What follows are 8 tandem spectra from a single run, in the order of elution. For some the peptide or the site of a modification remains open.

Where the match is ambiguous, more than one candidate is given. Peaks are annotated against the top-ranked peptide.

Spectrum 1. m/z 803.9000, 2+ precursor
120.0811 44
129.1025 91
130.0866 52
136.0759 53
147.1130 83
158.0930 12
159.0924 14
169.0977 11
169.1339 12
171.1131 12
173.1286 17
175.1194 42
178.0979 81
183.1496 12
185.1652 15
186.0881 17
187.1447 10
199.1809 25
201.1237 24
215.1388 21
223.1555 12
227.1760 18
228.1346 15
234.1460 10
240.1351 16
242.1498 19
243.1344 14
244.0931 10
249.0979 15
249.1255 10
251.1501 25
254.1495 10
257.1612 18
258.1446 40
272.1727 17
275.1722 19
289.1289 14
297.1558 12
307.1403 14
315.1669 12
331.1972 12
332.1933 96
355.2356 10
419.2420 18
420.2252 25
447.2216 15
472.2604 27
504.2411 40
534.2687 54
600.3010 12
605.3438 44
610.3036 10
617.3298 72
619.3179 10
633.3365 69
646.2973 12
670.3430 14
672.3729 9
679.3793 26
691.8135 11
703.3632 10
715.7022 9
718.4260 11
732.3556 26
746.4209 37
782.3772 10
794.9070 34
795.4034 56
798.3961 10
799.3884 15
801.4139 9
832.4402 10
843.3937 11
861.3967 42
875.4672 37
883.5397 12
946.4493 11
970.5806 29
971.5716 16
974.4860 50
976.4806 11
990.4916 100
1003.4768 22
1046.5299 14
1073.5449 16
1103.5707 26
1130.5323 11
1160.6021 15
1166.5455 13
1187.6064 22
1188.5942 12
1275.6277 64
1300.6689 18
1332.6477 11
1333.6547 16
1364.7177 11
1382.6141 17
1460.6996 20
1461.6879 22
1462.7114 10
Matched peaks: 147.1130 y1; 275.1722 y2; 332.1933 y3; 447.2216 y4; 504.2411 y5; 617.3298 y6; 732.3556 y7; 861.3967 y8; 974.4860 y9; 1073.5449 y10; 1187.6064 y11; 1300.6689 y12; 534.2687 b4; 633.3365 b5; 746.4209 b6; 875.4672 b7; 990.4916 b8; 1103.5707 b9; 1160.6021 b10; 1275.6277 b11; 1332.6477 b12; 1460.6996 b13; 129.1025 y1-H2O; 130.0866 y1-NH3; 257.1612 y2-H2O; 258.1446 y2-NH3; 315.1669 y3-NH3; 600.3010 y6-NH3; 843.3937 y8-H2O; 794.9070 precursor-H2O(2+); 795.4034 precursor-NH3(2+); 158.0930 GQ-CO internal; 171.1131 LG internal; 186.0881 GQ internal; 187.1447 TL-CO internal; 215.1388 TL internal; 228.1346 LN internal; 243.1344 LE internal; 136.0759 Y immonium; 1333.6547 b12 13C
Proposed sequence: (+42.01)-YTLNVLEDLGDGQK, probability 0.99
Backbone bonds with an ion: 12 of 13

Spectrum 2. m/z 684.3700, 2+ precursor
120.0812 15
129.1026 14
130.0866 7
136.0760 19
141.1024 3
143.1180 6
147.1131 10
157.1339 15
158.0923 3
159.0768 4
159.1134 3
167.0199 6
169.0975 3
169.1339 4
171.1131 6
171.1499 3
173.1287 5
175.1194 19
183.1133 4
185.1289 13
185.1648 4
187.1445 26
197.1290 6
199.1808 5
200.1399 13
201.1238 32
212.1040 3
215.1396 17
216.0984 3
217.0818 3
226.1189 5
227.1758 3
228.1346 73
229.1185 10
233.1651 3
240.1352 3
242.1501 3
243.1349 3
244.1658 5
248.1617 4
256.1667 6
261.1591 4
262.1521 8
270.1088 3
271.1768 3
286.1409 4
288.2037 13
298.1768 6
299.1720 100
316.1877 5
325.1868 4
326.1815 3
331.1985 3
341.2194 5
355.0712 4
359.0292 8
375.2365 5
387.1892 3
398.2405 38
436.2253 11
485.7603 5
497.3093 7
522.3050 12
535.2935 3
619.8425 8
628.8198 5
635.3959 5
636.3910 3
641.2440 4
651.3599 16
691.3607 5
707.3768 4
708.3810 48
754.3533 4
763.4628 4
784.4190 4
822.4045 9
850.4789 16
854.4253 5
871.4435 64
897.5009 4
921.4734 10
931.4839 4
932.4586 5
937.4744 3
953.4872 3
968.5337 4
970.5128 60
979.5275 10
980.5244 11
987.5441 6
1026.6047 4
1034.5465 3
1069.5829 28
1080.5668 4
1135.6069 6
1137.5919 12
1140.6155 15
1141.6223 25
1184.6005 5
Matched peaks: 175.1194 y1; 288.2037 y2; 651.3599 y5; 708.3810 y6; 871.4435 y7; 436.2253 y7(2+); 970.5128 y8; 485.7603 y8(2+); 1069.5829 y9; 535.2935 y9(2+); 1140.6155 y10; 228.1346 b2; 299.1720 b3; 398.2405 b4; 497.3093 b5; 158.0923 y1-NH3; 691.3607 y6-NH3; 854.4253 y7-NH3; 953.4872 y8-NH3; 200.1399 a2; 271.1768 a3; 143.1180 AV-CO internal; 157.1339 LA-CO internal; 171.1131 AV internal; 185.1289 LA internal; 215.1396 EI-CO internal; 243.1349 EI internal; 136.0760 Y immonium
Proposed sequence: (+43.01)-ALAVVYGPHEIR, probability 0.90
Backbone bonds with an ion: 8 of 11

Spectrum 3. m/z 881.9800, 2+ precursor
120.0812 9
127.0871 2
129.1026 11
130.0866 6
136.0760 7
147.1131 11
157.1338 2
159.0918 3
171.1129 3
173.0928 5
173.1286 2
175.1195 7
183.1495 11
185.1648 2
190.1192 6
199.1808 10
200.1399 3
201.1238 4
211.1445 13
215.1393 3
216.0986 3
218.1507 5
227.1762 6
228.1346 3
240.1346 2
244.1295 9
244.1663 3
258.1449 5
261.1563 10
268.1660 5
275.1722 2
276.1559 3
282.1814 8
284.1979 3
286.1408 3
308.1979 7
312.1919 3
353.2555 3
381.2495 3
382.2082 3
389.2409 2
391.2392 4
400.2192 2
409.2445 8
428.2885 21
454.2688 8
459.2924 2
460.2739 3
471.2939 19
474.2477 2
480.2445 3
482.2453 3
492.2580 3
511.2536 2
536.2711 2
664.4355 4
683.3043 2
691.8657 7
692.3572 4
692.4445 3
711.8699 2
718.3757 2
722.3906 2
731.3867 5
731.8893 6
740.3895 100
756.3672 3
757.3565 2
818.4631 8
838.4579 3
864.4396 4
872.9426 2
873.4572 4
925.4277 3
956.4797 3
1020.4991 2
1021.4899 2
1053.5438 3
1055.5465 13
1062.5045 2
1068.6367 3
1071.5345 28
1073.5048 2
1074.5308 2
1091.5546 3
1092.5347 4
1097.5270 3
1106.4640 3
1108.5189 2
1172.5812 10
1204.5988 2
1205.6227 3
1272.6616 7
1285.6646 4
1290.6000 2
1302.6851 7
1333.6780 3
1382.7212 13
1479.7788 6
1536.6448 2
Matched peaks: 147.1131 y1; 276.1559 y2; 389.2409 y3; 460.2739 y4; 1071.5345 y9; 536.2711 y9(2+); 1172.5812 y10; 1285.6646 y11; 1382.7212 y12; 691.8657 y12(2+); 1479.7788 y13; 740.3895 y13(2+); 171.1129 b2; 284.1979 b3; 381.2495 b4; 129.1026 y1-H2O; 130.0866 y1-NH3; 258.1449 y2-H2O; 956.4797 y8-H2O; 731.3867 y13-H2O(2+); 353.2555 a4; 268.1660 GLP internal; 308.1979 LPP internal; 312.1919 PLT internal; 409.2445 PPLT internal; 683.3043 PEQQEA internal; 731.8893 y13-H2O(2+) 13C
Proposed sequence: LGLPPLTPEQQEALQ(+0.98)K, probability 0.85; else LGLPPLTPEQQ(+0.98)EALQK, probability 0.05; else LGLPPLTPEQ(+0.98)QEALQK, probability 0.05
Backbone bonds with an ion: 10 of 15

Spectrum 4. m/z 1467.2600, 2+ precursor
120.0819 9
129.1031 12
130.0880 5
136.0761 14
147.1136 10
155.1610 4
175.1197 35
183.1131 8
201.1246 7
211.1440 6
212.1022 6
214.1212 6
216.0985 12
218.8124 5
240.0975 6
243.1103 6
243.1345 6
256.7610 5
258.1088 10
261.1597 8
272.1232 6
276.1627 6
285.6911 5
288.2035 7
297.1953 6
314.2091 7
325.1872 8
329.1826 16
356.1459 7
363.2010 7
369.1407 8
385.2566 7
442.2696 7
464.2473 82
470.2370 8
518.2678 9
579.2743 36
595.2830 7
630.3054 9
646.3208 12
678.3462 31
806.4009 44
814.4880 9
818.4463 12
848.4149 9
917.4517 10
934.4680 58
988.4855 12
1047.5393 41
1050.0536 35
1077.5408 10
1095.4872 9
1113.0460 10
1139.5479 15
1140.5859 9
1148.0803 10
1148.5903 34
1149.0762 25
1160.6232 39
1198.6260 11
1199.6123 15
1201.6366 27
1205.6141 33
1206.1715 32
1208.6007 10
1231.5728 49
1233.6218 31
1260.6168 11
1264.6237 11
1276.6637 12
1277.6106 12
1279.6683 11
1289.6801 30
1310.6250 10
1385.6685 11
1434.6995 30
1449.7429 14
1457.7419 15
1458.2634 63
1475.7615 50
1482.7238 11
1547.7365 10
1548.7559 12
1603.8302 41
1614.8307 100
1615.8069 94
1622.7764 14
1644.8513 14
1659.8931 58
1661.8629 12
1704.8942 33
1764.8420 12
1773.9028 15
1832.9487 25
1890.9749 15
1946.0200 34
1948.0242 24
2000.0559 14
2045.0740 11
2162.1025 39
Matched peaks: 175.1197 y1; 276.1627 y2; 363.2010 y3; 464.2473 y4; 579.2743 y5; 678.3462 y6; 806.4009 y7; 934.4680 y8; 1047.5393 y9; 1160.6232 y10; 1289.6801 y11; 1475.7615 y12; 1603.8302 y13; 1704.8942 y14; 1832.9487 y15; 1946.0200 y16; 2045.0740 y17; 261.1597 b2; 518.2678 b4; 646.3208 b5; 988.4855 b8; 1644.8513 b13; 1773.9028 b14; 2000.0559 b16; 1457.7419 y12-H2O; 1199.6123 y20-H2O(2+); 1458.2634 precursor-H2O(2+); 240.0975 EQ-H2O internal; 243.1345 LE internal; 258.1088 EQ internal; 442.2696 VLQT internal; 120.0819 F immonium
Proposed sequence: FLEQQN(+0.98)QVLQTKWELLQQVDTSTR, probability 0.50; else FLEQQNQ(+0.98)VLQTKWELLQQVDTSTR, probability 0.45

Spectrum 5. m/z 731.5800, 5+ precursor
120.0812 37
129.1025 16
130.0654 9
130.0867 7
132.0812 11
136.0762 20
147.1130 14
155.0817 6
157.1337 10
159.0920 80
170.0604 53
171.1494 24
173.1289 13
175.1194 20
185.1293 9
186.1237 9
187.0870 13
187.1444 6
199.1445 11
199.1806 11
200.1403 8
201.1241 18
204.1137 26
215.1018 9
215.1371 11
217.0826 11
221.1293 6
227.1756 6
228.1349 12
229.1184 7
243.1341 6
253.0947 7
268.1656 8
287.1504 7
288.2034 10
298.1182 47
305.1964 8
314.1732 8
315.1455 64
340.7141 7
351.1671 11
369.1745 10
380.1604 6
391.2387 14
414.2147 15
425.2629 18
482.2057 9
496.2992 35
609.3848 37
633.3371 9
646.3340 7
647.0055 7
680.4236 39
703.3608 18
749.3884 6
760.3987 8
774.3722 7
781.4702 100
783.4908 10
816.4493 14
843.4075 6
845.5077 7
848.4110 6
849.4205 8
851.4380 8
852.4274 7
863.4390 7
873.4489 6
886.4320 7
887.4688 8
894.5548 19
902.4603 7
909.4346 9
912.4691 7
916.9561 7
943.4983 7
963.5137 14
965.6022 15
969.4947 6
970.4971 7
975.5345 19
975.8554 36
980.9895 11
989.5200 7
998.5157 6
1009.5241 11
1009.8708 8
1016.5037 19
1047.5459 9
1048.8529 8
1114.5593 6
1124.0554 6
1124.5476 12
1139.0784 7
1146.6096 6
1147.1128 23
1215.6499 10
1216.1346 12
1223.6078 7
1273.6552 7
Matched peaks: 175.1194 y1; 288.2034 y2; 425.2629 y3; 496.2992 y4; 609.3848 y5; 305.1964 y5(2+); 680.4236 y6; 340.7141 y6(2+); 781.4702 y7; 391.2387 y7(2+); 894.5548 y8; 1147.1128 y20(2+); 943.4983 y25(3+); 975.8554 y26(3+); 1009.5241 y27(3+); 315.1455 b2; 414.2147 b3; 298.1182 b2-NH3; 287.1504 a2; 155.0817 PG internal; 157.1337 AI-CO internal; 171.1494 VV-CO internal; 185.1293 AI internal; 199.1445 VV internal; 199.1806 IL-CO internal; 200.1403 QV-CO internal; 201.1241 LD-CO internal; 215.1018 VD internal; 217.0826 DT internal; 227.1756 IL internal; 228.1349 QV internal; 229.1184 LD internal; 243.1341 LE internal; 253.0947 DH internal; 268.1656 PGI internal; 314.1732 VVD internal; 633.3371 PGILDH internal; 159.0920 W immonium
Proposed sequence: WQVVDTPGILDHPLEDRN(+0.98)TIEMQAITALAHLR, probability 0.55; else WQVVDTPGILDHPLEDRNTIEMQ(+0.98)AITALAHLR, probability 0.40

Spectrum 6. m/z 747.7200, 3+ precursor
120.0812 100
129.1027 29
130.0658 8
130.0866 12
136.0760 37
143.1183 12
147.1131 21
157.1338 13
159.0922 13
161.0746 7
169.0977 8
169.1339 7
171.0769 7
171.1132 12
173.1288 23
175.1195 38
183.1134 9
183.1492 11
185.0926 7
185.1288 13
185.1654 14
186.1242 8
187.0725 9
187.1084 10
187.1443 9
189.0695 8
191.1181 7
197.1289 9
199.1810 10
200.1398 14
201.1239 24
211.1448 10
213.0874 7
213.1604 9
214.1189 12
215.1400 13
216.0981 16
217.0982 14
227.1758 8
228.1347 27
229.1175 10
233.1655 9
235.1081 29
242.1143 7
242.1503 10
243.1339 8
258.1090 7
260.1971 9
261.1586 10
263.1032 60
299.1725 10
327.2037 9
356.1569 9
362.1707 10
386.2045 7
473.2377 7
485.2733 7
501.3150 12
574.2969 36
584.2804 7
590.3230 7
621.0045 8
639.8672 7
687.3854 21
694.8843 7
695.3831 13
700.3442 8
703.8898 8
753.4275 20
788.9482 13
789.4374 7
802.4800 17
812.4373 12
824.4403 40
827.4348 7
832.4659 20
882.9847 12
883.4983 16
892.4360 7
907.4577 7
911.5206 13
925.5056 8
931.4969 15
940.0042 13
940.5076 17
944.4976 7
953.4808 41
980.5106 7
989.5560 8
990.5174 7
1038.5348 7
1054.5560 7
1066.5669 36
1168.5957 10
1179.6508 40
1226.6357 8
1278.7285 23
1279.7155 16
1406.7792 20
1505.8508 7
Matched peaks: 175.1195 y1; 574.2969 y5; 687.3854 y6; 824.4403 y7; 953.4808 y8; 1066.5669 y9; 1179.6508 y10; 590.3230 y10(2+); 1278.7285 y11; 639.8672 y11(2+); 1406.7792 y12; 703.8898 y12(2+); 1505.8508 y13; 753.4275 y13(2+); 788.9482 y14(2+); 832.4659 y15(2+); 882.9847 y16(2+); 940.5076 y17(2+); 263.1032 b2; 362.1707 b3; 386.2045 y3-NH3; 694.8843 y12-H2O(2+); 695.3831 y12-NH3(2+); 931.4969 y17-H2O(2+); 1038.5348 y19-H2O(2+); 235.1081 a2; 143.1183 AV-CO internal; 171.1132 AV internal; 185.1654 VL-CO internal; 199.1810 LI-CO internal; 200.1398 VQ-CO internal; 201.1239 LD-CO internal; 213.1604 VL internal; 215.1400 IE-CO internal; 227.1758 LI internal; 228.1347 VQ internal; 229.1175 LD internal; 243.1339 IE internal; 299.1725 AVQ internal; 327.2037 VQV internal; 120.0812 F immonium
Proposed sequence: FDVN(+0.98)TSAVQVLIEHIGNLDR, probability 0.95
Backbone bonds with an ion: 15 of 19

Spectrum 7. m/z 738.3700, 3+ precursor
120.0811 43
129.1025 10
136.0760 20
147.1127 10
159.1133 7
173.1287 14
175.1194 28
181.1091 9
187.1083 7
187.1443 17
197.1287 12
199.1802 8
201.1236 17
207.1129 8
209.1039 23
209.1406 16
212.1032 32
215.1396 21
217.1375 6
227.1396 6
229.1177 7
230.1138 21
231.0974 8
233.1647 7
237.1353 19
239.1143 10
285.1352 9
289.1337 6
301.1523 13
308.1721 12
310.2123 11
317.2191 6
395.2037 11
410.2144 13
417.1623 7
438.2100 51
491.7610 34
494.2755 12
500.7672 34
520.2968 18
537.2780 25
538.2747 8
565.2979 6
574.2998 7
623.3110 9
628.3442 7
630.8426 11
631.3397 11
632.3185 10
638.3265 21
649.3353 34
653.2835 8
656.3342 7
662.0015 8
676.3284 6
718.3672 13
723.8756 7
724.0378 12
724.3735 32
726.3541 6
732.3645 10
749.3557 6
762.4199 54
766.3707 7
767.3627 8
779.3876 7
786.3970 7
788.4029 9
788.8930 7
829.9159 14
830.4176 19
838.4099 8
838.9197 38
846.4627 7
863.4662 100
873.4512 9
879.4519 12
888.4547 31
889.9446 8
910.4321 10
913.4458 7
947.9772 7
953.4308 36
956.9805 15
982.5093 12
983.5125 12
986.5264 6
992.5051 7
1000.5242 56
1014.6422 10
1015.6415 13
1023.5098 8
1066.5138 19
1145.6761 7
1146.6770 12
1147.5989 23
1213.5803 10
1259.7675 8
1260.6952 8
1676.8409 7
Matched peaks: 175.1194 y1; 520.2968 y4; 649.3353 y5; 762.4199 y6; 863.4662 y7; 1000.5242 y8; 500.7672 y8(2+); 1147.5989 y9; 574.2998 y9(2+); 630.8426 y10(2+); 723.8756 y12(2+); 788.4029 y13(2+); 1676.8409 y14; 838.9197 y14(2+); 888.4547 y15(2+); 956.9805 y16(2+); 992.5051 y17(2+); 662.0015 y17(3+); 230.1138 b2; 301.1523 b3; 438.2100 b4; 537.2780 b5; 638.3265 b6; 767.3627 b7; 838.4099 b8; 953.4308 b9; 1066.5138 b10; 1213.5803 b11; 726.3541 b13(2+); 289.1337 y2-NH3; 982.5093 y8-H2O; 491.7610 y8-H2O(2+); 565.2979 y9-H2O(2+); 779.3876 y13-H2O(2+); 829.9159 y14-H2O(2+); 830.4176 y14-NH3(2+); 879.4519 y15-H2O(2+); 947.9772 y16-H2O(2+); 212.1032 b2-H2O; 749.3557 b7-H2O; 410.2144 a4; 732.3645 precursor-H2O(3+); 173.1287 VT-CO internal; 181.1091 AH-CO internal; 187.1443 TI-CO internal; 197.1287 TI-H2O internal; 201.1236 VT internal; 209.1039 AH internal; 209.1406 HV-CO internal; 215.1396 TI internal; 229.1177 DL internal; 231.0974 TE internal; 237.1353 HV internal; 239.1143 HT internal; 285.1352 FH internal; 308.1721 VAH internal; 417.1623 TEAD internal; 120.0811 F immonium; 631.3397 y10(2+) 13C; 983.5125 y8-H2O 13C
Proposed sequence: (+43.01)-SVAHVTEADLFHTIETLMR, probability 0.99
Backbone bonds with an ion: 15 of 18

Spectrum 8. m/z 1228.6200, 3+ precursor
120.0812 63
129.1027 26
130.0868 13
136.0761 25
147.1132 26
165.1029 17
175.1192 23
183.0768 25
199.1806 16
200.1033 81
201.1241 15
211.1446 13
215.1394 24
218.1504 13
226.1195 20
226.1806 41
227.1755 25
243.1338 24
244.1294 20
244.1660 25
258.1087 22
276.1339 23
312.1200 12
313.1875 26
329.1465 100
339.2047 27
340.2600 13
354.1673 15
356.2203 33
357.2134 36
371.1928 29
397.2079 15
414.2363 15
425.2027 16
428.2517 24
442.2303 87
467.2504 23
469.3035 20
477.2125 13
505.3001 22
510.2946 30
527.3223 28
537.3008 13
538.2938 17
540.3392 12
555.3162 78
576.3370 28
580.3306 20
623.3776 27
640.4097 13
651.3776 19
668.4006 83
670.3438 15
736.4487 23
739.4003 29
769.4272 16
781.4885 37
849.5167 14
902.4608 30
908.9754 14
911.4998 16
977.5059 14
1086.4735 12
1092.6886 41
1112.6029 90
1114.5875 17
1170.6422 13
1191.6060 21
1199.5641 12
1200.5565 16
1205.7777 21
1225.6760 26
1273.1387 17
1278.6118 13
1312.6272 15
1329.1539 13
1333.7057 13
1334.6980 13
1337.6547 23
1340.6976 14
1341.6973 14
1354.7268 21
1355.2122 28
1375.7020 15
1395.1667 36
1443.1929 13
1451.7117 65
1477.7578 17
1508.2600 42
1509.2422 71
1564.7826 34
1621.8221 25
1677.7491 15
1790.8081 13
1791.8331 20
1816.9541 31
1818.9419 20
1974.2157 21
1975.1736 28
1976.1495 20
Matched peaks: 147.1132 y1; 218.1504 y2; 505.3001 y5; 576.3370 y6; 739.4003 y7; 902.4608 y8; 1112.6029 y10; 1225.6760 y11; 1477.7578 y13; 1816.9541 y16; 908.9754 y16(2+); 977.5059 y17(2+); 1191.6060 y20(2+); 1273.1387 y21(2+); 1337.6547 y22(2+); 1395.1667 y23(2+); 1451.7117 y24(2+); 1508.2600 y25(2+); 1564.7826 y26(2+); 200.1033 b2; 329.1465 b3; 442.2303 b4; 555.3162 b5; 668.4006 b6; 781.4885 b7; 129.1027 y1-H2O; 130.0868 y1-NH3; 201.1241 y2-NH3; 1329.1539 y22-NH3(2+); 1443.1929 y24-NH3(2+); 183.0768 b2-NH3; 312.1200 b3-NH3; 425.2027 b4-NH3; 537.3008 b5-H2O; 538.2938 b5-NH3; 651.3776 b6-NH3; 414.2363 a4; 527.3223 a5; 199.1806 LL-CO internal; 211.1446 IP internal; 215.1394 EL-CO internal; 227.1755 LL internal; 243.1338 EL internal; 258.1087 QE internal; 340.2600 LLL internal; 356.2203 ELL internal; 371.1928 QEL internal; 469.3035 ELLL internal; 136.0761 Y immonium
Proposed sequence: AQELLLILDEYWQNHPELHDIPIYYASSLAK picked at isotope +1, probability 0.90
Backbone bonds with an ion: 21 of 30

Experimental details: The sample comes from Homo sapiens. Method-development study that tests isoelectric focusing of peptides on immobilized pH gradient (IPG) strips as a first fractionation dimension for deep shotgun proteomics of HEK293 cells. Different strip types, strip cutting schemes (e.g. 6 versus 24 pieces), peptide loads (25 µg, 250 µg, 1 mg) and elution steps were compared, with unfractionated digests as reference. The sample: run type: fraction series; strain: HEK293; material: cells; dose: 250 µg peptide; fraction: 03. Proteins were digested with trypsin. The experiment used HCD for fragmentation.